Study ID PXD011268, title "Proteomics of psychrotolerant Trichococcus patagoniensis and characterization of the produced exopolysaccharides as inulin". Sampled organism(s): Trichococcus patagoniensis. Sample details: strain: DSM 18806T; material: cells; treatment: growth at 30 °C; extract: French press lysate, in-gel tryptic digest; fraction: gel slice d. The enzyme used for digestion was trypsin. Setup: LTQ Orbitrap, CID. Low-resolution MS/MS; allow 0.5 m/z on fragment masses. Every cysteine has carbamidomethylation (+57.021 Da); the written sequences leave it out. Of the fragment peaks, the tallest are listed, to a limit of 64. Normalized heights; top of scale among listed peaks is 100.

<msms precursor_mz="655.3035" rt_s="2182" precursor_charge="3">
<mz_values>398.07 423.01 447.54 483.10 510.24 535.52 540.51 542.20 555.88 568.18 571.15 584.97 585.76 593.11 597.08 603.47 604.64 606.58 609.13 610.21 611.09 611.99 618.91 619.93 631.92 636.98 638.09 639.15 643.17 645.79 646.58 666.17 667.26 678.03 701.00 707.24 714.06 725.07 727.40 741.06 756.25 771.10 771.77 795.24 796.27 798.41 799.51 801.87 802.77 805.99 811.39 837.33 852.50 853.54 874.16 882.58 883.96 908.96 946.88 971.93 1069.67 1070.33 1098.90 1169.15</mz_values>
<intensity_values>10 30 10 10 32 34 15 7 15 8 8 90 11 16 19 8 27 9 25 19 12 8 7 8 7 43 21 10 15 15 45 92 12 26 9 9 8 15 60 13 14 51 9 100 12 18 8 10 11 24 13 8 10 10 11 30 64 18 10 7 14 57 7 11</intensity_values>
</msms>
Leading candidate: AGAPADCIQWVEGVSM(ox)EK (prob. 99%)
Modified residues: oxidation on M16
Molecular formula: C83H130N22O29S2
Matched intensity: 49%
Cleavages seen: 11 of 17
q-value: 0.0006
Protein match: Aldehyde-alcohol dehydrogenase (C8U37_1337, A0A2T5I843)
Protein's organism: Trichococcus patagoniensis
Observed mass: 1962.889 Da
Peaks accounted for:
398.07 → y7++
423.01 → y3
447.54 → y8++
483.10 → b6
510.24 → y4
535.52 → b10++
584.97 → b11++
604.64 → y10++
609.13 → y5
643.17 → b7
666.17 → y6
667.26 → y6 M+1
756.25 → b8
771.10 → b15++
795.24 → y7
796.27 → y7 M+1
882.58 → y15++
946.88 → y17++
1070.33 → b10